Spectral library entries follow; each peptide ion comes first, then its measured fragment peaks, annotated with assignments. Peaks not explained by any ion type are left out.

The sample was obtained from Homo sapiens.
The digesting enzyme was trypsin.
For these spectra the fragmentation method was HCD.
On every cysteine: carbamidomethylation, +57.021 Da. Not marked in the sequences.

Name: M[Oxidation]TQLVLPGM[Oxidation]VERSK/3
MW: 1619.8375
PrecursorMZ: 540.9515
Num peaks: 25
101.071 25 Imm-Q
102.055 15 Imm-E
129.102 59 y1-18
130.086 20 y1-17
147.113 31 y1
185.092 11 b2-64
221.095 14 a2
249.090 16 b2
341.218 12 int. QLV
343.196 9 int. TQL
377.148 14 b3
428.237 33 y8-64^2
451.229 12 y8-18^2
460.235 100 y8^2
490.230 10 b4
516.776 39 y9^2
519.286 9 y4
566.310 16 y10^2
571.294 13 b5-18
589.293 15 b5
618.352 16 y5
622.850 10 y11^2
822.409 19 y7
919.463 58 y8
1032.545 8 y9
Match probability: 99%

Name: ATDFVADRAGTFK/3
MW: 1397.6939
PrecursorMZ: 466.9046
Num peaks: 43
101.071 4 int. AG-28
120.081 89 Imm-F
129.065 5 int. AG
129.102 32 y1-18
130.086 26 y1-17
145.097 80 a2
147.113 42 y1
155.081 23 b2-18
173.092 43 b2
189.087 6 int. TD-28
199.071 7 int. TD-18
217.081 17 int. TD
219.149 25 int. FV-28
235.107 65 int. DF-28
247.144 6 int. FV
263.102 44 int. DF
270.107 18 b3-18
288.118 8 b3
294.181 14 y2
340.197 6 y6^2
362.171 9 int. DFV
364.148 9 int. TDF
395.229 4 y3
397.709 4 y7^2
433.230 41 y8^2
452.248 4 y4
473.757 5 y9-18^2
482.763 65 y9^2
523.282 5 y5
547.291 8 y10-18^2
556.297 78 y10^2
604.807 13 y11-18^2
613.811 100 y11^2
655.329 7 y12-18^2
664.335 25 y12^2
679.388 14 y6
777.388 4 y7-17
794.415 17 y7
847.441 11 y8-18
865.450 76 y8
946.506 5 y9-18
964.519 34 y9
1111.595 4 y10
Match probability: 99%